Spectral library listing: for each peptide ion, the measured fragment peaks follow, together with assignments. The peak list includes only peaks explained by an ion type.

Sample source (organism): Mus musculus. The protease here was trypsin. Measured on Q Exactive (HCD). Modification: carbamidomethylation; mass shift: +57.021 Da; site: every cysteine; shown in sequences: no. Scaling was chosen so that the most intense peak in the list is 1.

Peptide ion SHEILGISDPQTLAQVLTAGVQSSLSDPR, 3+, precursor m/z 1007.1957
215.14 0.03 [internal-TL]
225.10 0.04 [b2]
226.12 0.04 [internal-PQ]
228.14 0.04 [internal-QV]
272.17 1.00 [y2]
316.15 0.03 [internal-ISD]
354.14 0.12 [b3]
387.20 0.04 [y3]
467.22 0.12 [b4]
580.31 0.09 [b5]
587.31 0.05 [y5]
630.81 0.04 [b12-H2O++]
637.33 0.06 [b6]
674.35 0.05 [y6]
687.35 0.06 [b13-H2O++]
687.86 0.06 [b13-H2O++ isotope]
750.41 0.15 [b7]
761.38 0.08 [y7]
795.91 0.06 [b15++]
837.44 0.05 [b8]
845.45 0.08 [b16++]
889.44 0.16 [y8]
943.50 0.04 [b18-H2O++]
952.48 0.13 [b9]
988.51 0.10 [y9]
1045.53 0.37 [y10]
1116.57 0.09 [y11]
1217.61 0.17 [y12]
1278.64 0.05 [b12]
1330.70 0.14 [y13]
1391.72 0.06 [b13]
1689.87 0.06 [b16]
Assignment confidence: 99%

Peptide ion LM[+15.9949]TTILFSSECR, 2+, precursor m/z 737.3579
102.06 0.14 [Imm-E]
120.08 0.31 [Imm-F]
175.12 0.20 [y1]
197.13 0.18 [b2-CH4SO]
215.14 0.16 [internal-TI]
261.13 0.68 [b2]
298.18 0.09 [b3-CH4SO]
335.15 0.16 [y2]
362.17 0.12 [b3]
445.21 0.41 [b4-H2O]
463.22 0.38 [b4]
551.22 0.14 [y4]
558.30 0.13 [b5-H2O]
576.31 0.10 [b5]
598.29 0.12 [y10-H2O++]
638.25 0.38 [y5]
728.85 0.10 [p-NH3++]
729.35 0.10 [p-NH3++ isotope]
785.32 0.78 [y6]
898.41 1.00 [y7]
1011.49 0.43 [y8]
1112.52 0.28 [y9]
1213.58 0.68 [y10]
Assignment confidence: 99%